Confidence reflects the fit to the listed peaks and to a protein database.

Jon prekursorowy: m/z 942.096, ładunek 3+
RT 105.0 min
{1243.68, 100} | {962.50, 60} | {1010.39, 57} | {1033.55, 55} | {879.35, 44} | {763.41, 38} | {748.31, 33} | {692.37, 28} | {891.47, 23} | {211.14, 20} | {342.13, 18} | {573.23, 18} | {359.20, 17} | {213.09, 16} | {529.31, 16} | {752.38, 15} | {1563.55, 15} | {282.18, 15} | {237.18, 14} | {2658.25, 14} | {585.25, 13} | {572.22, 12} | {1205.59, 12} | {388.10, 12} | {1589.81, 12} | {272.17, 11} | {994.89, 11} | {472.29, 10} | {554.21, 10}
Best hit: SSLC[Carbamidomethyl]HYMMPDEETPLAAQAYGLSPR, probability 99%
Chemical formula: C121H186N32O40S3 | Calculated monoisotopic mass: 2823.2666 Da | Intensity explained: 82% | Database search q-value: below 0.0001 | Protein match: Peroxisomal biogenesis factor 3 (Pex3, Q9JJK4) | Position in protein: 231-255 | Taxon: Rattus norvegicus | Measured neutral mass: 2823.266 Da | Stretches of unproven order: S1-H5, P9-T13, P14-L15, P24-R25
Annotation:
m/z 1243.68: y12
m/z 962.50: y9
m/z 1010.39: b8
m/z 1033.55: y10
m/z 879.35: b7
m/z 763.41: y7
m/z 748.31: b6
m/z 692.37: y6
m/z 891.47: y8
m/z 211.14: internal PL
m/z 342.13: internal PDE
m/z 359.20: y3
m/z 213.09: internal PD
m/z 529.31: y5
m/z 282.18: internal PLA
m/z 585.25: b5
m/z 572.22: internal PDEET
m/z 272.17: y2
m/z 472.29: y4

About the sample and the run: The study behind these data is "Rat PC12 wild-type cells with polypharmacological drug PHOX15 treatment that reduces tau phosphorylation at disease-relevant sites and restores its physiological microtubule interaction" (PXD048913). Biological source: Rattus norvegicus. The sample was digested using trypsin. The instrument in this experiment was Q Exactive.